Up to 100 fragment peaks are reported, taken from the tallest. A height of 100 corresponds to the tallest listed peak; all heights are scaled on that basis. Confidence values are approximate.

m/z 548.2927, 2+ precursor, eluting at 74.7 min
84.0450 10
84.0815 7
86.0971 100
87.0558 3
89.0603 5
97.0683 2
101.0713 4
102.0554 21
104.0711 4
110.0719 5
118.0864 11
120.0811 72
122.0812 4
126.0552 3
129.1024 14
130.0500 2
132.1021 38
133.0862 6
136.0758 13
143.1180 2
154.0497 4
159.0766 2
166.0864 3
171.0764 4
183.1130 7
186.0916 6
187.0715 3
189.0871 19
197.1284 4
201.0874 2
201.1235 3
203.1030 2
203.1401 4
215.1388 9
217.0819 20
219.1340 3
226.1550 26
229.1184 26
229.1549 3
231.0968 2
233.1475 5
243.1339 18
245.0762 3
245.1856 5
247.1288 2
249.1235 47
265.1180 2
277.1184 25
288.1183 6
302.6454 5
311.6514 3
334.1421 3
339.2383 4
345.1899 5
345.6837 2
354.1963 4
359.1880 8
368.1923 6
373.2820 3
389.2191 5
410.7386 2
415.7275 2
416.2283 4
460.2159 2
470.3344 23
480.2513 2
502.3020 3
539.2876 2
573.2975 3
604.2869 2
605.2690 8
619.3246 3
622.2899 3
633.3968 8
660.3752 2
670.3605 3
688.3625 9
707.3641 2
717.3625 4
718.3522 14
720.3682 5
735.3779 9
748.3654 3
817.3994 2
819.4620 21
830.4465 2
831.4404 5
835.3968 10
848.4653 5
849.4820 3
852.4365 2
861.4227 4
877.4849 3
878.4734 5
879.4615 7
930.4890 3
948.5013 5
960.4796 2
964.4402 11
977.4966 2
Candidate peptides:
- FEGEYPKLL: high
Modified residues: none | Chemical formula: C53H78N10O15 | Calculated mass: 1094.5648 Da | Mass error: +5.5 ppm | Backbone bonds with an ion: 8 of 8 | Protein's organism: Homo sapiens | Measured neutral mass: 1094.571 Da
Peak identities: 86.0971 (imm L/I); 120.0811 (imm F); 249.1235 (a2); 132.1021 (y1); 226.1550 (internal PK); 277.1184 (b2); 470.3344 (y4); 102.0554 (imm E); 819.4620 (y7); 136.0758 (imm Y); 84.0450 (imm E-18); 633.3968 (y5); 84.0815 (imm K-17); 948.5013 (y8); 245.1856 (y2); 389.2191 (internal YPK); 339.2383 (internal PKL); 373.2820 (y3); 334.1421 (b3); 502.3020 (internal YPKL); 187.0715 (internal EG); 930.4890 (y8-18); 539.2876 (p-18(2+)); 159.0766 (internal EG-28)

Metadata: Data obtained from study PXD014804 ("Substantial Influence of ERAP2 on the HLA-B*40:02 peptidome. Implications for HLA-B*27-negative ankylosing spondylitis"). The biological source of the sample is Homo sapiens. Sample details: strain: HMy2.C1R transfected with HLA-B*40:02; material: B lymphoblastoid cells; extract: HLA class I-bound peptides (W6/32 immunoaffinity, acid elution). The peptides were not produced by a protease digestion step. Instrument and fragmentation method: Q Exactive, HCD.